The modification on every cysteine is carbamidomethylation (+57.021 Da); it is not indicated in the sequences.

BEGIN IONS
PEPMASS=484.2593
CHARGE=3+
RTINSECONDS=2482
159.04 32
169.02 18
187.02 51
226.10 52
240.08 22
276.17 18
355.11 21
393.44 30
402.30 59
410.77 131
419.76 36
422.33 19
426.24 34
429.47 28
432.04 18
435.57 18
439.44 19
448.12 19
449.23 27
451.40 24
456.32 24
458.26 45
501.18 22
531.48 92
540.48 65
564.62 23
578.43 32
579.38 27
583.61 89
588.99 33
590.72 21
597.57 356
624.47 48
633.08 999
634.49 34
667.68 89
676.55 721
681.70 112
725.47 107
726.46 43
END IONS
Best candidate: VSANEPQPRPVKE
Confidence: 0.99
Chemical formula: C62H103N19O21; Calculated monoisotopic mass: 1449.7576 Da; Mass error: -1.0 ppm; Share of listed intensity explained: 69%; Bonds covered: 7 of 12; Protein match: Uncharacterized serine-rich protein C18E5.07 (SPBC18E5.07, O94497); Position in protein: 390-402; Organism: Schizosaccharomyces pombe; Observed mass: 1449.756 Da
Peak annotations: b2 at 187.02, b3-H2O at 240.08, y2 at 276.17, b5 at 501.18, y9-H2O^2 at 531.48, y9^2 at 540.48, y10^2 at 597.57, y11^2 at 633.08, y12-H2O^2 or y12-NH3^2 at 667.68, y12^2 at 676.55, y6 at 725.47

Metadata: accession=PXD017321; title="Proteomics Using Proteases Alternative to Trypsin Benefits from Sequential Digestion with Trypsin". The sample derives from Schizosaccharomyces pombe OY26. The study compares proteases alternative to trypsin (elastase, AspN, GluC, chymotrypsin, proteinase K), alone or in sequential digestion with trypsin, for protein identification and sequence coverage in fission yeast whole cell lysates. The runs deposited here are replicate digests of one lysate with AspN or GluC. The sample: strain: oy26; material: whole cell lysate; extract: in-gel digest with GluC. Digestion of the proteins employed Glu-C. Spectra from LTQ Orbitrap Elite, fragmentation method CID. Fragments were measured at unit resolution, so match them within 0.5 m/z.